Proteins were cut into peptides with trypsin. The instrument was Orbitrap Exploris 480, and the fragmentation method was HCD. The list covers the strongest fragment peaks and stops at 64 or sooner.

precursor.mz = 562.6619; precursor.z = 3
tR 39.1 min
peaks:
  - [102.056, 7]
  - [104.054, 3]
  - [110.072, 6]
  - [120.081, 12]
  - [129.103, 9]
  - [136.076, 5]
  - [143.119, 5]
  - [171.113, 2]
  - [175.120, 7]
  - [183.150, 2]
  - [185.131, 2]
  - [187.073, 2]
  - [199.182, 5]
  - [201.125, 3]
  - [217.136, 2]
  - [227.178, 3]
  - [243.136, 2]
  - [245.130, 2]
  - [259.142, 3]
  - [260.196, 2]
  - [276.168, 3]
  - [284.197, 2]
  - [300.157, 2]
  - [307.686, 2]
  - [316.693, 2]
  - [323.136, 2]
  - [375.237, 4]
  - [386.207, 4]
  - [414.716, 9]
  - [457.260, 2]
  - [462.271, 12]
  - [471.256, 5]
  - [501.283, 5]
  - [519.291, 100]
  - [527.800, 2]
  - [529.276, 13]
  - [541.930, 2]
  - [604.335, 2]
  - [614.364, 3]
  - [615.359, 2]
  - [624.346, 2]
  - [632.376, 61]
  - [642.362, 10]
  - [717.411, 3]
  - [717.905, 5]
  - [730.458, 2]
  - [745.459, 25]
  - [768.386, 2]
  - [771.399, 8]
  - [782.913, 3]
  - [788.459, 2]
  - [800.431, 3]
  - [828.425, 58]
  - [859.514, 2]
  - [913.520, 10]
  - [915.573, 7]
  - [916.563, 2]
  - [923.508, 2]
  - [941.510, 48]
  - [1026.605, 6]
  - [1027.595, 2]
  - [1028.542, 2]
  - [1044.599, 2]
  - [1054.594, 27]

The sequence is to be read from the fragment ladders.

The precursor sits at m/z 562.6619 with charge 3+, so the neutral mass is 1684.964 Da.

y series, C-terminal residue first, counted from water plus a proton (19.018):
y1 175.120: +156.102 = R
y2 276.168: +101.048 = T
y3 375.237: +99.069 = V
y4 462.271: +87.034 = S
y5 519.291: +57.020 = G
y6 632.376: +113.085 = L/I
y7 745.459: +113.083 = L/I
y9 915.573: +170.114 = possibly A + V, or G + L/I (order not shown)
How far from the last y ion to MH+? 770.40 = a stretch that the mass alone does not identify

b series | from N-terminus | start H+ (1.007):
b 529.276: +528.269 = a stretch that the mass alone does not identify
b 642.362: +113.086 = L/I
b 771.399: +129.037 = E
b 828.425: +57.026 = G
b 941.510: +113.085 = L/I
b 1054.594: +113.084 = L/I

Sequence with mass gaps: [gap 528.269]LEGLLLGSVTR. L is written for L/I.

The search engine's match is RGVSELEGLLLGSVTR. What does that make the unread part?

The gap of 528.269 is RGVSE, calculated 528.266.
Total: 1684.947 Da calculated, 1684.964 Da from the precursor.

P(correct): 0.99
Interpreted peaks: [(102.056, "imm. E"), (143.119, "int(GL-CO)"), (171.113, "int(GL)"), (175.120, "y1"), (187.073, "int(EG)"), (199.182, "int(LL-CO)"), (201.125, "int(VT)"), (227.178, "int(LL)"), (243.136, "int(EL)"), (259.142, "y2-NH3"), (276.168, "y2"), (284.197, "int(GLL)"), (300.157, "int(LEG)"), (307.686, "y6-H2O++"), (316.693, "y6++"), (375.237, "y3"), (386.207, "b7++"), (414.716, "b8++"), (462.271, "y4"), (471.256, "b9++"), (501.283, "y5-H2O"), (519.291, "y5"), (527.800, "b10++"), (529.276, "b5"), (604.335, "b12-NH3++"), (614.364, "y6-H2O"), (624.346, "b6-H2O"), (632.376, "y6"), (642.362, "b6"), (745.459, "y7"), (771.399, "b7"), (800.431, "a8"), (828.425, "b8"), (913.520, "a9"), (915.573, "y9"), (923.508, "b9-H2O"), (941.510, "b9"), (1026.605, "y10-H2O"), (1054.594, "b10")]